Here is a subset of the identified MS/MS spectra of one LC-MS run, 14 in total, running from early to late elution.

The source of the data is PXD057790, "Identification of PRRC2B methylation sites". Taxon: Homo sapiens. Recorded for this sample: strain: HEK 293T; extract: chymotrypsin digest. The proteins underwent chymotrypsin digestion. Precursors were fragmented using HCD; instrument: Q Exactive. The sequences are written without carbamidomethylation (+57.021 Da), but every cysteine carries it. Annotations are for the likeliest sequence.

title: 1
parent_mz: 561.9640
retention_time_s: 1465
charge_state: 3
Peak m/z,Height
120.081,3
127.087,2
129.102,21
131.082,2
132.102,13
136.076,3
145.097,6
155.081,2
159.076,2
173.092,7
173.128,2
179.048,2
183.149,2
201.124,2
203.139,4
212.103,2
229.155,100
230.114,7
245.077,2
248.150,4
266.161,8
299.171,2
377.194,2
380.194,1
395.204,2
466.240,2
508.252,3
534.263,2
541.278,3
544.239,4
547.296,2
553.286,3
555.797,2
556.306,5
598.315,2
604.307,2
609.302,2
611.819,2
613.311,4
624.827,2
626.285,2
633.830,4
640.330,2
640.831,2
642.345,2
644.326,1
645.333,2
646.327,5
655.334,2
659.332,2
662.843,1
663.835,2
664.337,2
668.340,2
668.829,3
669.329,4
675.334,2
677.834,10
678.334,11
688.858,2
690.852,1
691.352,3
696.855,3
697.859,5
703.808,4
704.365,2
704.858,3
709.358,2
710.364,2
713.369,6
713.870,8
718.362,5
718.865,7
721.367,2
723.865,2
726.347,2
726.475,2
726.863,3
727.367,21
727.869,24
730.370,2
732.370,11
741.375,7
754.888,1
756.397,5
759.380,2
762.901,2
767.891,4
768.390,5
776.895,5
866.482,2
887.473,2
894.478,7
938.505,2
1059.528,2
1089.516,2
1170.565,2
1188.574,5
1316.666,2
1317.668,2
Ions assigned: 132.102 is y1 +L, 203.139 is y2 +A, 756.397 is y16++, 173.092 is b2 +AT, 230.114 is b3 +G, 887.473 is b9, 598.315 is b13++, 633.830 is b14++ +A, 697.859 is b15++ +Q, 741.375 is b16++ +S, 776.895 is b17++ +A, 555.797 is y12-NH3++, 155.081 is b2-H2O, 212.103 is b3-H2O, 624.827 is b14-H2O++, 688.858 is b15-H2O++, 732.370 is b16-H2O++, 767.891 is b17-H2O++, 145.097 is a2, 380.194 is int(PGPGA), 508.252 is int(PGPGAQ), 768.390 is b17-H2O++ isotope
ID: ATGGNRTKTPGPGAQSAL (secure)
Chemical formula: C69H118N24O25

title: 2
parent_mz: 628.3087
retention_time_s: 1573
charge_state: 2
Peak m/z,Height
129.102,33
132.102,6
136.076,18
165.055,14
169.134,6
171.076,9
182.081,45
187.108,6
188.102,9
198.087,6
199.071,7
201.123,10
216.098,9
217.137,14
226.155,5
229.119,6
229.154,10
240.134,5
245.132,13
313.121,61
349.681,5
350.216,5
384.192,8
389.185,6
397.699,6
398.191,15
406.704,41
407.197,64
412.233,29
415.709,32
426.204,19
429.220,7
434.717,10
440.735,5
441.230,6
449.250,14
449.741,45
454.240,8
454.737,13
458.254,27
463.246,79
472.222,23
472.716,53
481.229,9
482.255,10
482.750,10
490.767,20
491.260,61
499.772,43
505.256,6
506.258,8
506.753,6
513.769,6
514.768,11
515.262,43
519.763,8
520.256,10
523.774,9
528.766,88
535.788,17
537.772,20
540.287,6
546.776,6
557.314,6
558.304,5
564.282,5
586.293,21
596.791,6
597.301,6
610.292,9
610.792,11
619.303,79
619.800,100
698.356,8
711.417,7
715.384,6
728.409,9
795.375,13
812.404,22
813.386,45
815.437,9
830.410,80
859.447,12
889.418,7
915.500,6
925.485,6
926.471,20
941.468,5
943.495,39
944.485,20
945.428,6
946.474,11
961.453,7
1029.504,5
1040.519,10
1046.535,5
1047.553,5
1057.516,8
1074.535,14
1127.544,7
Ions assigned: 182.081 is y1 +Y, 313.121 is y2 +M, 426.204 is y3 +I, 1040.519 is y9, 1127.544 is y10 +S, 564.282 is y10++, 216.098 is b2 +QS, 429.220 is b4 +GR, 557.314 is b5 +K, 715.384 is b7 +GT, 830.410 is b8 +D, 415.709 is b8++, 943.495 is b9 +I, 1074.535 is b10 +M, 537.772 is b10++, 198.087 is b2-H2O, 199.071 is b2-NH3, 540.287 is b5-NH3, 698.356 is b7-NH3, 349.681 is b7-NH3++, 812.404 is b8-H2O, 813.386 is b8-NH3, 406.704 is b8-H2O++, 407.197 is b8-NH3++, 925.485 is b9-H2O, 926.471 is b9-NH3, 463.246 is b9-H2O++, 1057.516 is b10-NH3, 528.766 is b10-H2O++, 188.102 is a2, 915.500 is a9, 1046.535 is a10, 619.303 is p-H2O++, 619.800 is p-NH3++, 201.123 is int(DI-CO), 217.137 is int(IM-CO), 229.119 is int(DI), 245.132 is int(IM), 136.076 is Imm-Y
ID: QSGRKGTDIMY (secure)
Chemical formula: C52H86N16O18S

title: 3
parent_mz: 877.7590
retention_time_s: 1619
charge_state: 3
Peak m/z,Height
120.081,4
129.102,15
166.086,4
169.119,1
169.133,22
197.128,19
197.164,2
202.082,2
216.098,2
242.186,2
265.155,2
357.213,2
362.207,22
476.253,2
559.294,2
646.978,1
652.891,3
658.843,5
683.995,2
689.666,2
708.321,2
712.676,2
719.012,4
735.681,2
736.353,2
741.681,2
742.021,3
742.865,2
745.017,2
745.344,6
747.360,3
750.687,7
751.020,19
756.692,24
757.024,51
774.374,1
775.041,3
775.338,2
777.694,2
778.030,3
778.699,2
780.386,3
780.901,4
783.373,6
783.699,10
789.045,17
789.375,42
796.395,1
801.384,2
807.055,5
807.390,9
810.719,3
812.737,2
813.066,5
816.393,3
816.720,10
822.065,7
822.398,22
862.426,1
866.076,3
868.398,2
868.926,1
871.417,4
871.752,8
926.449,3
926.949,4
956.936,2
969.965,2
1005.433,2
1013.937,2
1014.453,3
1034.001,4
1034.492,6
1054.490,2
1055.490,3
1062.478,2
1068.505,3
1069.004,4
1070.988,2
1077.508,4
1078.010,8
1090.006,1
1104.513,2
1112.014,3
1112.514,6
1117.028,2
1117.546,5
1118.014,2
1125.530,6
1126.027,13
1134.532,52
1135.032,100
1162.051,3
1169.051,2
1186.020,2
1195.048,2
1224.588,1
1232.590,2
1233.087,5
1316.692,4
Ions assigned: 166.086 is y1 +F, 265.155 is y2 +V, 362.207 is y3 +P, 476.253 is y4 +N, 242.186 is b2 +KI, 357.213 is b3 +D, 926.449 is b14++, 969.965 is b15++ +S, 1034.001 is b16++ +Q, 1077.508 is b17++ +S, 1134.532 is b18++ +N, 1232.590 is b20++ +PV, 1186.020 is y19-NH3++, 1068.505 is b17-H2O++, 1069.004 is b17-NH3++, 1125.530 is b18-H2O++, 1126.027 is b18-NH3++, 871.417 is p-NH3+++, 120.081 is Imm-F, 871.752 is p-NH3+++ isotope, 926.949 is b14++ isotope, 1078.010 is b17++ isotope, 1135.032 is b18++ isotope, 1233.087 is b20++ isotope
ID: KIDECEKKKREDYESQSNPVF picked at isotope +2 (secure)
Chemical formula: C112H177N31O40S

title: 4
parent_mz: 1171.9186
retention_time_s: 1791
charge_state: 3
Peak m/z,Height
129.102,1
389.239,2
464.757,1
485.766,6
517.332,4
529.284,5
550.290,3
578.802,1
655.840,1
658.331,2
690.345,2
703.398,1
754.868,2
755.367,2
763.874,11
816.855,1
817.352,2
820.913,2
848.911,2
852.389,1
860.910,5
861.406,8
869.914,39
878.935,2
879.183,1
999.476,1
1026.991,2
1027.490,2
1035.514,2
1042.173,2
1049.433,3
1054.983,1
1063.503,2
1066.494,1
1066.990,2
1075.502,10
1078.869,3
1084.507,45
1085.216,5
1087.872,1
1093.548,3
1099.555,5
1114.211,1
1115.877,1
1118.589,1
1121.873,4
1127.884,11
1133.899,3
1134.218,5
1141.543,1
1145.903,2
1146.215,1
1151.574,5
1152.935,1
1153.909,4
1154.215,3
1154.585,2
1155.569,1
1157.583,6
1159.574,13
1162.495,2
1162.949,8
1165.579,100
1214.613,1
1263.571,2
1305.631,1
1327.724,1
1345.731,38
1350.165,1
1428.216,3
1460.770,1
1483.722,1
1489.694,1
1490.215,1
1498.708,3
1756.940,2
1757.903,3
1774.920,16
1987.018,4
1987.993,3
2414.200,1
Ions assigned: 389.239 is y3 +KEL, 517.332 is y4 +K, 703.398 is y6 +GE, 1118.589 is y11, 1345.731 is y14 +GGL, 1460.770 is y15 +D, 1774.920 is y18 +SQV, 1987.018 is y20 +PD, 2414.200 is y25, 1350.165 is y27++ +RE, 1428.216 is y28++ +R, 529.284 is b4, 658.331 is b5 +E, 485.766 is b7++ +RR, 1099.555 is b8 +E, 550.290 is b8++, 578.802 is b9++ +G, 655.840 is b11++ +PG, 763.874 is b13++ +SE, 869.914 is b15++ +PD, 1026.991 is b18++ +SQV, 1084.507 is b19++ +D, 1141.543 is b21++ +GG, 1305.631 is b25++, 1498.708 is b29++, 1327.724 is y14-H2O, 1756.940 is y18-H2O, 1757.903 is y18-NH3, 1093.548 is y22-NH3++, 1263.571 is y26-NH3++, 1483.722 is y29-H2O++, 690.345 is b12-H2O++, 754.868 is b13-H2O++, 755.367 is b13-NH3++, 860.910 is b15-H2O++, 861.406 is b15-NH3++, 1075.502 is b19-H2O++, 1489.694 is b29-H2O++, 1490.215 is b29-NH3++, 1165.579 is p-H2O+++, 1027.490 is b18++ isotope
ID: SERRERREGPGSEPDSQVDGGLSGASLGEKKEL picked at isotope +1 (secure)
Chemical formula: C142H238N48O56

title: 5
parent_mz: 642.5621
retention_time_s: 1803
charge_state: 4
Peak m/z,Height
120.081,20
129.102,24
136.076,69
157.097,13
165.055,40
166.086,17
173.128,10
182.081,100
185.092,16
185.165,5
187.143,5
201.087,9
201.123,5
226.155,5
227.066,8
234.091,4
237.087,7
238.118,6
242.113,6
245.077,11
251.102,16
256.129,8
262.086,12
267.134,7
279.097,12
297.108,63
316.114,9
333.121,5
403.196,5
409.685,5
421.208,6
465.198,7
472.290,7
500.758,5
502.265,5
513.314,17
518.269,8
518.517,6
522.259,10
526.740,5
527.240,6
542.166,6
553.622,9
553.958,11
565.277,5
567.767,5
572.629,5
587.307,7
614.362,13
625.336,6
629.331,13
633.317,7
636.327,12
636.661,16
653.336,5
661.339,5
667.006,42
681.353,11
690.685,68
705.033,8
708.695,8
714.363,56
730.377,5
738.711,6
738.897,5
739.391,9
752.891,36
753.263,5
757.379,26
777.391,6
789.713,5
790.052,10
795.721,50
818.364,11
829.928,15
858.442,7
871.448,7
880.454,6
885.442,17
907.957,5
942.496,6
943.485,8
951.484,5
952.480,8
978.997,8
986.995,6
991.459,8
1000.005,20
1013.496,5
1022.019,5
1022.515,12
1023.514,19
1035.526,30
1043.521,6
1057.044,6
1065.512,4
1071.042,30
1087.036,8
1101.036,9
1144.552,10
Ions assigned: 182.081 is y1 +Y, 297.108 is y2 +D, 185.092 is b2 +PS, 256.129 is b3 +A, 500.758 is b10++, 629.331 is b12++ +EK, 942.496 is b17++, 1000.005 is b18++ +D, 667.006 is b18+++, 1035.526 is b19++ +A, 690.685 is b19+++, 1071.042 is b20++ +A, 714.363 is b20+++, 757.379 is b21+++ +E, 795.721 is b22+++ +D, 279.097 is y2-H2O, 238.118 is b3-H2O, 157.097 is a2, 201.087 is int(AE), 226.155 is int(KP), 227.066 is int(ED-H2O), 245.077 is int(ED), 316.114 is int(AED), 136.076 is Imm-Y
ID: PSASASRKSQEKPREIMDAAEDY picked at isotope +1 (secure)
Chemical formula: C106H172N32O40S

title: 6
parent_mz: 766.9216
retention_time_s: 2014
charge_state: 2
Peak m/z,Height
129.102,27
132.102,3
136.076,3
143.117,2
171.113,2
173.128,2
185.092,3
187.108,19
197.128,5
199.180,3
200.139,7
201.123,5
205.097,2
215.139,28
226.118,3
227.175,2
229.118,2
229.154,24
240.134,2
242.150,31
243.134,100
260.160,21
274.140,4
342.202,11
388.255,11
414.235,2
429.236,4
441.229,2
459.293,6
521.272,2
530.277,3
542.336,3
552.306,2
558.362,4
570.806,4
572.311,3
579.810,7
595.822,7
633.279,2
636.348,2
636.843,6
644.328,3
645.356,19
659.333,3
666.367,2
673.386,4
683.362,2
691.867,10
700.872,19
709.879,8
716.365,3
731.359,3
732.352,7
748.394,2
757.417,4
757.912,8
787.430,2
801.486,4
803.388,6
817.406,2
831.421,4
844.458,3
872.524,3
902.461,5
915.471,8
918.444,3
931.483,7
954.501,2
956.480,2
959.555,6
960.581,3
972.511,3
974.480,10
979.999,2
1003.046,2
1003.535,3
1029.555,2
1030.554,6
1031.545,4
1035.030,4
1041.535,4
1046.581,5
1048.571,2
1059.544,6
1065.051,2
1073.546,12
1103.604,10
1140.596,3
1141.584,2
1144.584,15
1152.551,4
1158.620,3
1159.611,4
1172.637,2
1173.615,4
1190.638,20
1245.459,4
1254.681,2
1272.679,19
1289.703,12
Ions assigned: 132.102 is y1 +L, 260.160 is y2 +Q, 388.255 is y3 +K, 459.293 is y4 +A, 558.362 is y5 +V, 673.386 is y6 +D, 801.486 is y7 +K, 872.524 is y8 +A, 959.555 is y9 +S, 1046.581 is y10 +S, 1103.604 is y11 +G, 552.306 is y11++, 1190.638 is y12 +S, 595.822 is y12++, 1289.703 is y13 +V, 645.356 is y13++, 709.879 is y14++ +E, 243.134 is b2 +IE, 342.202 is b3 +V, 429.236 is b4 +S, 731.359 is b8, 974.480 is b10 +KD, 1073.546 is b11 +V, 1144.584 is b12 +A, 1272.679 is b13 +K, 636.843 is b13++, 700.872 is b14++ +Q, 242.150 is y2-H2O, 1029.555 is y10-NH3, 1172.637 is y12-H2O, 1173.615 is y12-NH3, 636.348 is y13-H2O++, 691.867 is b14-H2O++, 215.139 is a2, 757.417 is p-H2O++, 757.912 is p-NH3++, 143.117 is int(VA-CO), 171.113 is int(VA), 187.108 is int(VS), 200.139 is int(AK), 201.123 is int(EV-CO), 229.118 is int(EV), 414.235 is int(AKDV), 1030.554 is y10-NH3 isotope
ID: IEVSGSSAKDVAKQL picked at isotope +1 (secure)
Chemical formula: C65H114N18O24

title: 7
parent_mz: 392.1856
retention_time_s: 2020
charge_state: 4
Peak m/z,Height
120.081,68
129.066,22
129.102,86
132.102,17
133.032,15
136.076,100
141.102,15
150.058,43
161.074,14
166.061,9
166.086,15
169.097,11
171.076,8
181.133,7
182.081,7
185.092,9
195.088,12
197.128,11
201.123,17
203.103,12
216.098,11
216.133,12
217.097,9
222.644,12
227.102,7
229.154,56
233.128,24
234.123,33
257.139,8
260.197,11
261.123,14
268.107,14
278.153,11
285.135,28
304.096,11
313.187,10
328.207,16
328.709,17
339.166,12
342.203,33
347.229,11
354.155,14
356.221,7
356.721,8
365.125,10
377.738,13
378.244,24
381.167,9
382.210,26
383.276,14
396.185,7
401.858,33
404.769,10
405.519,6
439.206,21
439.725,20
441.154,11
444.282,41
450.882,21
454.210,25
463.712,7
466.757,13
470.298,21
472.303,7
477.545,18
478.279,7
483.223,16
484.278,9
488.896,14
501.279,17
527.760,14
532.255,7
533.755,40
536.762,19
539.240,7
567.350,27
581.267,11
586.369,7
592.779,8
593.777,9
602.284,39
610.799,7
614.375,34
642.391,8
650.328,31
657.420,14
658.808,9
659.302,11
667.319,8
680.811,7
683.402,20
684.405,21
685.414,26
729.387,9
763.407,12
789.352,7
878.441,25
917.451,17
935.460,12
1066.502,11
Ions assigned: 150.058 is y1 +M, 278.153 is y2 +K, 650.328 is y5 +TRD, 763.407 is y6 +L, 382.210 is y6++, 878.441 is y7 +D, 439.725 is y7++, 1066.502 is y9 +GM, 533.755 is y9++, 602.284 is y10++ +H, 401.858 is y10+++, 450.882 is y11+++ +F, 488.896 is y12+++ +N, 216.098 is b2 +TN, 261.123 is y2-NH3, 532.255 is y4-NH3, 539.240 is b5-H2O, 304.096 is int(GMD), 441.154 is int(HGMD), 501.279 is int(TRDK), 120.081 is Imm-F
ID: TNFHGMDLTRDKM (secure)
Chemical formula: C65H104N20O21S2

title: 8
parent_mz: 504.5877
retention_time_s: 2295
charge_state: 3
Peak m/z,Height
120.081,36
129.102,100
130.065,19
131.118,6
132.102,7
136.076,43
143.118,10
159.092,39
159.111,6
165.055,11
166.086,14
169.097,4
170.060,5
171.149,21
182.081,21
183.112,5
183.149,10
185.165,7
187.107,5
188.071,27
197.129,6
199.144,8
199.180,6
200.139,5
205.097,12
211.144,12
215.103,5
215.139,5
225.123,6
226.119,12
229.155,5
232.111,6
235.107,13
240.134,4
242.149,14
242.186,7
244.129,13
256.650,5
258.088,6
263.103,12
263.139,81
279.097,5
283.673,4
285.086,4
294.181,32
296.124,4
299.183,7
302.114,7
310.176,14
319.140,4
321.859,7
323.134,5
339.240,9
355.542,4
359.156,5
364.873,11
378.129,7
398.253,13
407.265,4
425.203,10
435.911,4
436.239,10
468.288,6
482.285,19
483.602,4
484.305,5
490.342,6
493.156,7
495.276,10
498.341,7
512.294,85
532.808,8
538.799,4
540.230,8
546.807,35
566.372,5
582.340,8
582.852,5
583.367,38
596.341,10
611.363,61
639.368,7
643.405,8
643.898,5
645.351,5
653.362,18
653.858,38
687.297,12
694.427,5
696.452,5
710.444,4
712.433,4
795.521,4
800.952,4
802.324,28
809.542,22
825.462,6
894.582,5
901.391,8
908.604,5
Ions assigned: 182.081 is y1 +Y, 310.176 is y2 +K, 425.203 is y3 +D, 540.230 is y4 +D, 687.297 is y5 +F, 802.324 is y6 +D, 901.391 is y7 +V, 299.183 is b3 +RAA, 398.253 is b4 +V, 512.294 is b5 +N, 256.650 is b5++, 611.363 is b6 +V, 825.462 is b8 +VD, 583.367 is a6, 242.149 is int(AAV), 359.156 is int(DDK), 378.129 is int(DFD), 493.156 is int(DFDD), 120.081 is Imm-F, 136.076 is Imm-Y
ID: RAAVNVVDFDDKY (secure)
Chemical formula: C67H102N18O22

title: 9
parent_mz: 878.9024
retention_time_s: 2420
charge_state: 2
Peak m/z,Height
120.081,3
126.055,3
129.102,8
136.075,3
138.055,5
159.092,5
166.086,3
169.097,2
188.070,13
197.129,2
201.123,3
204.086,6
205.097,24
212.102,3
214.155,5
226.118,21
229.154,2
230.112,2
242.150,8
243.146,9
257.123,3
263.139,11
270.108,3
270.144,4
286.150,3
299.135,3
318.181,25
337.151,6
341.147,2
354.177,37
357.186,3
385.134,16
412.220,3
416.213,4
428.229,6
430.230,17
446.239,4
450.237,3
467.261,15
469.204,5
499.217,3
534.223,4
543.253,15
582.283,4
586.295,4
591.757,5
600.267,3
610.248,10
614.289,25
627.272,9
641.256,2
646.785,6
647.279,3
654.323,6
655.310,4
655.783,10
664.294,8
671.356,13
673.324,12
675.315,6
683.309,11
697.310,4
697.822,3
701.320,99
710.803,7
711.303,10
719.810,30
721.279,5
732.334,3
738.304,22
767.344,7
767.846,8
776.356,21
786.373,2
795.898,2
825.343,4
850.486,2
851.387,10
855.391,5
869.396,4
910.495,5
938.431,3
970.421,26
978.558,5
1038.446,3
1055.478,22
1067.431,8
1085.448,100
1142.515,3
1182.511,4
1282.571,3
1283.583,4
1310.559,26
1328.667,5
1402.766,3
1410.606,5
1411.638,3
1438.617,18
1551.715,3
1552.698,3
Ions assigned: 205.097 is y1 +W, 318.181 is y2 +L, 446.239 is y3 +Q, 671.356 is y5 +PQ, 786.373 is y6 +D, 1055.478 is y9 +PGD, 1142.515 is y10 +S, 286.150 is b2 +RE, 357.186 is b3 +A, 543.253 is b5 +GE, 614.289 is b6 +A, 701.320 is b7 +S, 855.391 is b9 +PG, 970.421 is b10 +D, 1085.448 is b11 +D, 1182.511 is b12 +P, 591.757 is b12++, 1310.559 is b13 +Q, 655.783 is b13++, 1438.617 is b14 +Q, 719.810 is b14++, 1551.715 is b15 +L, 776.356 is b15++, 428.229 is y3-H2O, 654.323 is y5-NH3, 1038.446 is y9-NH3, 683.309 is b7-H2O, 1067.431 is b11-H2O, 534.223 is b11-H2O++, 646.785 is b13-H2O++, 710.803 is b14-H2O++, 711.303 is b14-NH3++, 767.344 is b15-H2O++, 767.846 is b15-NH3++, 586.295 is a6, 673.324 is a7, 1282.571 is a13, 869.396 is p-H2O++, 214.155 is int(QL-CO), 226.118 is int(PQ), 242.150 is int(QL), 257.123 is int(QQ), 270.108 is int(PGD), 341.147 is int(DPQ), 354.177 is int(PQQ), 385.134 is int(PGDD), 467.261 is int(PQQL), 469.204 is int(DPQQ), 610.248 is int(PGDDPQ), 159.092 is Imm-W, 1283.583 is a13 isotope
ID: REAGEASPGDDPQQLW picked at isotope +1 (secure)
Chemical formula: C74H110N22O28

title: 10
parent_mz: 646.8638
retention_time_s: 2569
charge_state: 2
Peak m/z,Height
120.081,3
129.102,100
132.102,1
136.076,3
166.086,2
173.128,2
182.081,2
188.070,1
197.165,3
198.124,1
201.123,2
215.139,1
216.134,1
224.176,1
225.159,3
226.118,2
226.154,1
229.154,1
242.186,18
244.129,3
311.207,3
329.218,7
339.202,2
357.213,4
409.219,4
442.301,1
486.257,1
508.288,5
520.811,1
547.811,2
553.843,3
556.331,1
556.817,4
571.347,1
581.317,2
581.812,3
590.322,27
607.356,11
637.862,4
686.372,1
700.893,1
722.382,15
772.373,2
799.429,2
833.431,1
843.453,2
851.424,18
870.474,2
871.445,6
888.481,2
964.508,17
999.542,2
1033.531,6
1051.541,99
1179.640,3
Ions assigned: 182.081 is y1 +Y, 409.219 is y3 +RA, 508.288 is y4 +V, 607.356 is y5 +V, 722.382 is y6 +D, 851.424 is y7 +E, 964.508 is y8 +L, 1051.541 is y9 +S, 1179.640 is y10 +K, 590.322 is y10++, 242.186 is b2 +IK, 329.218 is b3 +S, 442.301 is b4 +L, 571.347 is b5 +E, 686.372 is b6 +D, 520.811 is b9++ +VVR, 556.331 is b10++ +A, 1033.531 is y9-H2O, 581.317 is y10-H2O++, 581.812 is y10-NH3++, 224.176 is b2-H2O, 225.159 is b2-NH3, 311.207 is b3-H2O, 547.811 is b10-NH3++, 637.862 is p-H2O++, 173.128 is int(SL-CO), 198.124 is int(KS-H2O), 201.123 is int(SL), 216.134 is int(KS), 136.076 is Imm-Y
ID: IKSLEDVVRAY (secure)
Chemical formula: C58H97N15O18

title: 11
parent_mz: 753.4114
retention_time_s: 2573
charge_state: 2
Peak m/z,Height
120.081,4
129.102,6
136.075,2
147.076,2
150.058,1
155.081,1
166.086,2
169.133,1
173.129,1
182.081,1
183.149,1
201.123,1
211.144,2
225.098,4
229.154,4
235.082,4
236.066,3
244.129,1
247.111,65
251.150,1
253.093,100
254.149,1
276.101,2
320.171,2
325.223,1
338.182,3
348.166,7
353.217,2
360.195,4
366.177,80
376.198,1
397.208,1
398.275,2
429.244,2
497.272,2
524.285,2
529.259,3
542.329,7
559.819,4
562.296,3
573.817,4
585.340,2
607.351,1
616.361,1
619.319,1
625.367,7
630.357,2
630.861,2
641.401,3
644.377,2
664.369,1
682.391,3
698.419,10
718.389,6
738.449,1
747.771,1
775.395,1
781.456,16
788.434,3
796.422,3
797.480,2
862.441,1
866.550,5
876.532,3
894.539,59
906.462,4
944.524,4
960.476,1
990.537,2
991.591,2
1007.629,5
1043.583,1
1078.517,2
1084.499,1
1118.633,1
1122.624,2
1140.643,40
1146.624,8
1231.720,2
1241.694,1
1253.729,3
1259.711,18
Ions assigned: 150.058 is y1 +M, 247.111 is y2 +P, 360.195 is y3 +I, 644.377 is y6 +KGV, 788.434 is y8 +GS, 944.524 is y10 +GV, 1043.583 is y11 +V, 1140.643 is y12 +P, 1253.729 is y13 +I, 253.093 is b2 +DH, 366.177 is b3 +I, 562.296 is b5 +PV, 619.319 is b6 +G, 718.389 is b7 +V, 862.441 is b9 +GS, 990.537 is b10 +K, 524.285 is b11++ +G, 1146.624 is b12 +V, 573.817 is b12++, 1259.711 is b13 +I, 630.357 is b13++, 1122.624 is y12-H2O, 235.082 is b2-H2O, 348.166 is b3-H2O, 1241.694 is b13-H2O, 225.098 is a2, 338.182 is a3, 1118.633 is a12, 1231.720 is a13, 183.149 is int(IP-CO), 211.144 is int(IP), 244.129 is int(VGS), 251.150 is int(HI), 254.149 is int(PVG), 353.217 is int(PVGV), 398.275 is int(KGVI), 497.272 is int(PVGVGS), 630.861 is b13++ isotope
ID: DHIPVGVGSKGVIPM (secure)
Chemical formula: C67H112N18O19S

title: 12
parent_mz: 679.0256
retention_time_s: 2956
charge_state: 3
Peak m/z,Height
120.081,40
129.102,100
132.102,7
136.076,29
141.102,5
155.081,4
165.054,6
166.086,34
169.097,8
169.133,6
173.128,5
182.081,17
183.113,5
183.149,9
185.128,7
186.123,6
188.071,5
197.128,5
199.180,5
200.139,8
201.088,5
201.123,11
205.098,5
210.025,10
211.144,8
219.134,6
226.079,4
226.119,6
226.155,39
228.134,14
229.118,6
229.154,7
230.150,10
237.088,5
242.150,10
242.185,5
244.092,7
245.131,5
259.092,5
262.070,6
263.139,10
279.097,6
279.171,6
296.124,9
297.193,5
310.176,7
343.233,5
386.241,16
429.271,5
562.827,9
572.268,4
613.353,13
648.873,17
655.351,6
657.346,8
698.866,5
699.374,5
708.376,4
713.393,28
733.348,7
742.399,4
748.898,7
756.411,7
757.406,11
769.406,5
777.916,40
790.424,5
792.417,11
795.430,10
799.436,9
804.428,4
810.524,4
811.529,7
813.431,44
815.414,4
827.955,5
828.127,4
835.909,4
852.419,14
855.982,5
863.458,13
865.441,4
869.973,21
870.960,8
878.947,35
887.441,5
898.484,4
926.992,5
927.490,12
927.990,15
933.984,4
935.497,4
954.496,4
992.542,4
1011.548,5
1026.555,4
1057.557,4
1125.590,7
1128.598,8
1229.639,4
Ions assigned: 182.081 is y1 +Y, 296.124 is y2 +N, 756.411 is b6, 562.827 is b10++, 613.353 is b11++ +T, 648.873 is b12++ +A, 713.393 is b13++ +E, 777.916 is b14++ +E, 813.431 is b15++ +A, 869.973 is b16++ +L, 926.992 is b17++ +N, 279.097 is y2-NH3, 769.406 is b14-NH3++, 804.428 is b15-H2O++, 136.076 is Imm-Y, 927.490 is b17++ isotope, 927.990 is b17++ 2nd isotope
ID: RNRTIDIGVVTAEEALNY picked at isotope +1 (secure)
Chemical formula: C87H144N26O30

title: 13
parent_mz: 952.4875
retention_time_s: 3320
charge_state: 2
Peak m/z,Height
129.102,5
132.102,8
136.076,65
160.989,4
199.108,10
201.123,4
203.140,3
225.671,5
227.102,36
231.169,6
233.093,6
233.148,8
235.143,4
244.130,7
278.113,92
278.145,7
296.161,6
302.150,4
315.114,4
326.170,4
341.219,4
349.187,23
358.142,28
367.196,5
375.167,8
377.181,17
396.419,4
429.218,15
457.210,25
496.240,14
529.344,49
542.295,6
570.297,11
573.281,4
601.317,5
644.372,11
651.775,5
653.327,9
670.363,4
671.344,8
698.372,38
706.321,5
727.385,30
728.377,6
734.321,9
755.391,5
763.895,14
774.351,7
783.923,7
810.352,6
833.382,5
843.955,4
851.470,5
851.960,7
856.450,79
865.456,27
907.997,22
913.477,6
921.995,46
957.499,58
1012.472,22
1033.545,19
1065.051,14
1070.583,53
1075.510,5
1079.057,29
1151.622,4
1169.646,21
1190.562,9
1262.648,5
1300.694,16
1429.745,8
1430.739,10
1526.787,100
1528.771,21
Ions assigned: 132.102 is y1 +L, 529.344 is y4 +QRL, 644.372 is y5 +D, 856.450 is y7 +PD, 957.499 is y8 +T, 1070.583 is y9 +L, 1169.646 is y10 +V, 1300.694 is y11 +M, 1429.745 is y12 +E, 1526.787 is y13 +P, 763.895 is y13++, 278.113 is b3 +GGY, 377.181 is b4 +V, 734.321 is b7 +PEM, 833.382 is b8 +V, 755.391 is y13-NH3++, 349.187 is a4, 706.321 is a7, 199.108 is int(TP), 227.102 is int(PE), 326.170 is int(VPE), 358.142 is int(PEM), 457.210 is int(VPEM), 570.297 is int(PEMVL), 671.344 is int(PEMVLT), 136.076 is Imm-Y, 1430.739 is y12 isotope
ID: GGYVPEMVLTPDDQRLL picked at isotope +1 (secure)
Chemical formula: C84H135N21O27S

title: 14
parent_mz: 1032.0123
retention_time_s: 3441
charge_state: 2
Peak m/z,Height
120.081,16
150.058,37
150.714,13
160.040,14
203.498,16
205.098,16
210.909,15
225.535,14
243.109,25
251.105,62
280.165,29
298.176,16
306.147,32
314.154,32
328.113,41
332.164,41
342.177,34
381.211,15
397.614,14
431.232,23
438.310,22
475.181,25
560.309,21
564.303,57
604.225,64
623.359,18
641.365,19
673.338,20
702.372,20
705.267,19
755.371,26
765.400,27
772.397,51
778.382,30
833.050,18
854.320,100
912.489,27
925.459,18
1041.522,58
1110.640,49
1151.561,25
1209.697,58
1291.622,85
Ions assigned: 150.058 is y1 +M, 251.105 is y2 +T, 854.320 is y7, 1291.622 is y11, 332.164 is b3 +MSL, 431.232 is b4 +V, 673.338 is b6 +NQ, 772.397 is b7 +V, 1110.640 is b10 +PKI, 1209.697 is b11 +V, 314.154 is b3-H2O, 755.371 is b7-NH3, 243.109 is int(NQ), 328.113 is int(PDD), 342.177 is int(VNQ), 438.310 is int(VPKI), 475.181 is int(PDDF), 604.225 is int(PDDFE), 705.267 is int(PDDFET), 120.081 is Imm-F
ID: MSLVNQVPKIVPDDFETM (probable)
Chemical formula: C91H147N21O29S2